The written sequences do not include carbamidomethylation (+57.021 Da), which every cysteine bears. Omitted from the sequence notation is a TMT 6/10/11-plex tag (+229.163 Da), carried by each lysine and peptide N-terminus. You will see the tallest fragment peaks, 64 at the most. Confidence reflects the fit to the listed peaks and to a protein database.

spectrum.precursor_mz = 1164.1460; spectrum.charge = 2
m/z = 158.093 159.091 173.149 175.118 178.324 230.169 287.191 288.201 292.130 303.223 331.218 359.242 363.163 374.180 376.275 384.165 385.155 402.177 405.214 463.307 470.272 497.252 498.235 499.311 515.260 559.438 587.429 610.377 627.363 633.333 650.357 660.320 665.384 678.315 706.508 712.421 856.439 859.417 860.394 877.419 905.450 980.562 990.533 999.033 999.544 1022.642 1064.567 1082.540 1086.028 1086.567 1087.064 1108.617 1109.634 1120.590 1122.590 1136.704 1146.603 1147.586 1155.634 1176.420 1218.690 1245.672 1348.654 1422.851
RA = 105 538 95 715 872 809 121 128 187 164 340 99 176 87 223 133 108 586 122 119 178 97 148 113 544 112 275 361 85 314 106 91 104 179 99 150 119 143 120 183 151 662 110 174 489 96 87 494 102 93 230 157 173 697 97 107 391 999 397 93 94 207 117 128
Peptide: TPAQYDASELKASMK
Certainty: good
Alternative assignments: -
Modifications: only the fixed ones | Calculated monoisotopic mass: 2326.2811 Da | Mass error: -1.6 ppm | Share of listed intensity explained: 19% | Backbone bonds with an ion: 7 of 14 | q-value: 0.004
Labelled peaks: 376.275 = y1 | 665.384 = y4 | 1022.642 = y5 | 1422.851 = y9 | 999.033 = y14++ | 331.218 = b1 | 499.311 = b3 | 627.363 = b4 | 905.450 = b6 | 359.242 = y1-NH3 | 990.533 = y14-NH3++ | 303.223 = a1 | 1155.634 = precursor-NH3++ | 230.169 = intact tag
Likely interfering peptide: KFMDQHPEMDFSK (2+, m/z 1164.11): 463.307 = y2 | 610.377 = y3 | 856.439 = y5 | 980.562 = b4 | 1082.540 = y7 | 1108.617 = b5 | 1245.672 = b6

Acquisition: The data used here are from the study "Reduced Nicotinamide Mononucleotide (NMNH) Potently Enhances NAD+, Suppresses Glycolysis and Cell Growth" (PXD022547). Species of origin: Homo sapiens. Recorded for this sample: material: cultured cells. The proteins underwent trypsin digestion. MS2 spectra: HCD, acquired on Orbitrap Fusion Lumos.